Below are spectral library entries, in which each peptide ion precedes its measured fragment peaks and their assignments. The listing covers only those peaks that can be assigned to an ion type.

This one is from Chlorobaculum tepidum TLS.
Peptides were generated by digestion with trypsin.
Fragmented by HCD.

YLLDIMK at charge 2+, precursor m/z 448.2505
249.160 ... 100 (a2+), 342.202 ... 63 (int(LLD)), 619.348 ... 60 (y5+), 278.153 ... 53 (y2+), 732.432 ... 29 (y6+), 277.155 ... 20 (b2+), 229.118 ... 20 (int(LD)), 391.238 ... 19 (y3+),
201.123 ... 19 (int(LD-CO)), 506.264 ... 18 (y4+), 473.244 ... 9 (int(LDIM)), 455.286 ... 7 (int(LLDI))
Chance of being right: 99%

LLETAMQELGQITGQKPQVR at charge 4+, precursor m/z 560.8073
606.348 ... 100 (y11++), 499.299 ... 99 (y4+), 913.523 ... 94 (y8+), 457.265 ... 73 (b4+), 812.476 ... 62 (y7+), 199.180 ... 46 (a2+), 186.087 ... 43 (int(GQ)), 513.807 ... 40 (y9++),
662.890 ... 38 (y12++), 627.395 ... 33 (y5+), 727.413 ... 29 (y13++), 1026.608 ... 29 (y9+), 227.176 ... 24 (b2+), 782.930 ... 23 (y14-NH3++), 406.741 ... 23 (y7++), 299.172 ... 22 (int(LGQ)),
916.448 ... 21 (b8+), 528.305 ... 20 (b5+), 260.106 ... 18 (int(MQ)), 258.109 ... 16 (int(QE)), 597.835 ... 16 (y11-NH3++), 569.327 ... 16 (y10-NH3++), 659.345 ... 15 (b6+), 215.139 ... 14 (int(IT)),
510.293 ... 12 (b5-H2O+), 791.441 ... 12 (y14++), 197.128 ... 11 (int(IT-H2O)), 718.905 ... 11 (y13-NH3++), 718.406 ... 10 (y13-H2O++), 787.402 ... 10 (b7+), 755.452 ... 10 (y6+), 641.332 ... 10 (b6-H2O+),
243.134 ... 10 (int(LE))
Chance of being right: 99%

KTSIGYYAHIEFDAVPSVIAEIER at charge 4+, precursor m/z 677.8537
617.325 ... 100 (y5+), 798.887 ... 82 (b14++), 730.409 ... 82 (y6+), 1013.561 ... 66 (y9+), 763.368 ... 59 (b13++), 848.421 ... 52 (b15++), 916.508 ... 43 (y8+), 546.288 ... 36 (y4+),
829.477 ... 33 (y7+), 507.285 ... 31 (y9++), 417.245 ... 25 (y3+), 632.322 ... 21 (b11++), 266.149 ... 19 (int(VPS-H2O)), 284.160 ... 19 (int(VPS)), 185.092 ... 17 (int(PS)), 511.258 ... 16 (b9++),
995.551 ... 12 (y9-H2O+), 884.448 ... 11 (b8+), 1021.510 ... 11 (b9+), 790.387 ... 11 (b14-H2O++ M+1), 706.356 ... 9 (b12++ M+1), 931.959 ... 8 (b17-NH3++), 789.883 ... 8 (b14-H2O++), 1696.833 ... 8 (b15+ M+1),
1134.594 ... 8 (b10+), 754.865 ... 7 (b13-H2O++ M+1), 754.365 ... 7 (b13-H2O++), 705.858 ... 7 (b12++), 931.458 ... 6 (b17-H2O++), 1695.843 ... 6 (b15+), 304.162 ... 6 (y2+), 201.087 ... 6 (int(AE)),
185.128 ... 5 (int(IA))
Chance of being right: 99%

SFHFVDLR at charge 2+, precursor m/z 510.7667
288.203 ... 100 (y2+), 649.367 ... 49 (y5+), 393.717 ... 27 (y6++), 207.113 ... 25 (a2+), 786.425 ... 22 (y6+), 372.167 ... 21 (b3+), 354.156 ... 19 (b3-H2O+), 499.230 ... 17 (int(HFVD)),
285.135 ... 15 (int(FH)), 502.299 ... 13 (y4+), 257.140 ... 10 (int(FH-CO)), 519.235 ... 6 (b4+), 271.177 ... 5 (y2-NH3+), 733.330 ... 5 (b6+), 403.230 ... 4 (y3+), 386.204 ... 3 (y3-NH3+)
Chance of being right: 99%

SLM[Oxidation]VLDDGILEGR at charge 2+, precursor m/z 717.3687
987.510 ... 100 (y9+), 874.425 ... 80 (y8+), 1086.578 ... 66 (y10+), 644.373 ... 54 (y6+), 348.159 ... 46 (b3+), 759.399 ... 39 (y7+), 219.116 ... 31 (int(M[Oxidation]V-CO)), 232.140 ... 27 (y2+),
201.123 ... 21 (b2+), 247.110 ... 19 (int(M[Oxidation]V)), 1169.615 ... 18 (y11-CH4SO+), 474.268 ... 17 (y4+), 447.227 ... 11 (b4+), 284.161 ... 11 (b3-CH4SO+), 199.180 ... 11 (int(IL-CO)), 243.134 ... 10 (int(LE)),
215.139 ... 9 (int(LE-CO)), 360.194 ... 9 (int(LM[Oxidation]V)), 286.140 ... 8 (int(DGI)), 227.175 ... 8 (int(IL))
Chance of being right: 99%